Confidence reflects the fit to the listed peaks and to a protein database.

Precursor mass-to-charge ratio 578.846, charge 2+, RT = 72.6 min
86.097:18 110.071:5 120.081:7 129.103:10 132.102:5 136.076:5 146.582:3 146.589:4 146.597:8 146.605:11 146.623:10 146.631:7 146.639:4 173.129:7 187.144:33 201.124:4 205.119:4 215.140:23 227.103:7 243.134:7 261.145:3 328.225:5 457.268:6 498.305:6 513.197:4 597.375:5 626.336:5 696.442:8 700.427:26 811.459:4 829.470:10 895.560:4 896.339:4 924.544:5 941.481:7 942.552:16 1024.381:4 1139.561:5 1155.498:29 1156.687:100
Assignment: TLLEPELKTI - 0.99
Modifications: none | Share of listed intensity explained: 58% | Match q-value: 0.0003 | Organism: Homo sapiens | Neutral mass: 1155.677 Da | Order taken from the database: T1-L2, P5-K8
Fragment matches: 1156.687 -> parent; 187.144 -> a2; 700.427 -> y6; 215.140 -> b2; 86.097 -> imm(L/I); 942.552 -> y8; 829.470 -> y7; 457.268 -> b4; 132.102 -> y1; 328.225 -> b3; 924.544 -> b8; 811.459 -> y7-H2O

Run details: Species of origin: Homo sapiens. Sample details: run type: fraction series; strain: SK-N-MC expressing HLA-A*02:01; material: cells; health: Ewing sarcoma; treatment: untreated; extract: HLA class I peptides (bb7.2 immunoprecipitation); fraction: 5. Undigested sample; no protease applied. Instrument: Orbitrap Fusion.